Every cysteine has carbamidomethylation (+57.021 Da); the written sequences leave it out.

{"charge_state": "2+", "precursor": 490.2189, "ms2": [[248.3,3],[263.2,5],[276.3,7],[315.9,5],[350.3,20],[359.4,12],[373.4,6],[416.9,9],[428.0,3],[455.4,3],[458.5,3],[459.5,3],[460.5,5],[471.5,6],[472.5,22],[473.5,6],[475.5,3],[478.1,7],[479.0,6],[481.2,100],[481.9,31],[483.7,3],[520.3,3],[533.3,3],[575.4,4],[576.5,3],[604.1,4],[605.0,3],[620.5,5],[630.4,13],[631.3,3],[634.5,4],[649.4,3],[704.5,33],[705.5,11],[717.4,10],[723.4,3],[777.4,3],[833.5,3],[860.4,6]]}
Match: FDSPCPTR
Probability correct: 0.99
Not ruled out: none close
Elemental formula: C41H62N12O14S
Theoretical neutral mass: 978.4229 Da
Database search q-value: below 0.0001
Observed mass: 978.423 Da
Residues whose order the peaks leave open: T7-R8
Matched peaks: 276.3 is y2, 373.4 is y3, 533.3 is y4, 630.4 is y5, 315.9 is y5^2, 717.4 is y6, 359.4 is y6^2, 416.9 is y7^2, 263.2 is b2, 350.3 is b3, 704.5 is b6, 777.4 is a7, 481.2 is prec-H2O^2, 631.3 is y5 M+1, 705.5 is b6 M+1

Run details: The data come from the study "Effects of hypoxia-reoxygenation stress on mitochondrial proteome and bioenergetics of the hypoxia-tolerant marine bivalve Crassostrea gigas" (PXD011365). The material is from Magallana gigas. Sample details: material: gill mitochondria; extract: phosphoprotein-enriched mitochondrial proteins. The proteins underwent trypsin digestion. Fragment tolerance: 0.5 m/z.